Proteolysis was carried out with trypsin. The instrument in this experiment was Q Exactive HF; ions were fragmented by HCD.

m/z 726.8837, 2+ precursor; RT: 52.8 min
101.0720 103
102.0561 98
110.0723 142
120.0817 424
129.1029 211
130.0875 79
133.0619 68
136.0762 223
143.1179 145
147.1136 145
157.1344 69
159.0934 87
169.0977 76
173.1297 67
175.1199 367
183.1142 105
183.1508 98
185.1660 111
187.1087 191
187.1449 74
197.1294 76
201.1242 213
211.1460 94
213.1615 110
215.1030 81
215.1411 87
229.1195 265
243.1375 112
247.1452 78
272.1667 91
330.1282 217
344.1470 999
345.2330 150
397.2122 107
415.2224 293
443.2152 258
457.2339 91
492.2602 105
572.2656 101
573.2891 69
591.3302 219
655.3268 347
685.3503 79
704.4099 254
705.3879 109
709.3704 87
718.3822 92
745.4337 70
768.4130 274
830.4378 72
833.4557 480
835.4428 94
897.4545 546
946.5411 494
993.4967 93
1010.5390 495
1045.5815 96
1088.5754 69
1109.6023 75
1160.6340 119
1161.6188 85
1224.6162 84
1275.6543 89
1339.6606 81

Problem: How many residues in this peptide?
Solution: Number of residues: 12.

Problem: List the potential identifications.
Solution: IDDVLELYM[Oxidation]GIR
Probability: 99%

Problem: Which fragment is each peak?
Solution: 175.1199 y1 +R, 492.2602 y4 +M[Oxidation]GI, 655.3268 y5 +Y, 768.4130 y6 +L, 897.4545 y7 +E, 1010.5390 y8 +L, 1109.6023 y9 +V, 1339.6606 y11 +DD, 229.1195 b2 +ID, 344.1470 b3 +D, 443.2152 b4 +V, 685.3503 b6 +LE, 591.3302 y5-CH4SO, 704.4099 y6-CH4SO, 833.4557 y7-CH4SO, 946.5411 y8-CH4SO, 1160.6340 y10-CH4SO, 201.1242 a2, 415.2224 a4, 185.1660 internal VL-CO, 187.1087 internal DV-CO, 213.1615 internal VL, 215.1030 internal DV, 215.1411 internal LE-CO, 243.1375 internal LE, 457.2339 internal DVLE, 102.0561 imm(E), 136.0762 imm(Y)

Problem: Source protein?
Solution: PDZ domain-containing protein GIPC2 (GIPC2, Q8TF65), residues 250 to 261.

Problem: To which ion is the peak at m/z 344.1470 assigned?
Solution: The peak at m/z 344.1470 belongs to b3, i.e. the first 3 residues (IDD), charge 1+.

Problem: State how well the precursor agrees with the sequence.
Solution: The m/z calculates to 726.8738, so the error is +13.6 ppm.

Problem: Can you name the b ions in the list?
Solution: b2, b3, b4 and b6.